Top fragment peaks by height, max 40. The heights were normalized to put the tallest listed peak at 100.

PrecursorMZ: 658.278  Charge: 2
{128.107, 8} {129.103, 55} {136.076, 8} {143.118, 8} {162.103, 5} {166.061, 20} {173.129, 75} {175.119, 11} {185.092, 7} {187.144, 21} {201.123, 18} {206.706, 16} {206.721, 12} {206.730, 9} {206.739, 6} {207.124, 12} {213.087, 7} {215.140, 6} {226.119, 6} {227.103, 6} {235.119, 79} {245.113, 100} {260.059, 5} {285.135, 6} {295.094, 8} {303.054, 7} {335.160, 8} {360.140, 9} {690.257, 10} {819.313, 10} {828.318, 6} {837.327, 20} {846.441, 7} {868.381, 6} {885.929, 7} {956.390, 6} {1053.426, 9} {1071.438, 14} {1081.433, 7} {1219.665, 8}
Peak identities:
y2: 245.11
y3: 360.14
y9: 1081.43
b2: 235.12
b7: 828.32
b9: 1071.44
y2-H2O: 227.10
b9-H2O: 1053.43
a2: 207.12
Sequence: PHFSDEDKDPE
ID confidence: 75%
Alternatives: none
Measured neutral mass: 1314.541 Da

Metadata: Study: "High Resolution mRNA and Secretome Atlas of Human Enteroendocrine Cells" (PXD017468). Organism: Homo sapiens. Recorded for this sample: material: organoid conditioned medium; treatment: forskolin; dose: 10 µM; time: 24 h secretion after 5 days differentiation; extract: 10 kDa filtrate, endogenous peptides. Protein digestion was performed with trypsin. Fragmentation was carried out by HCD, with Q Exactive HF as the instrument.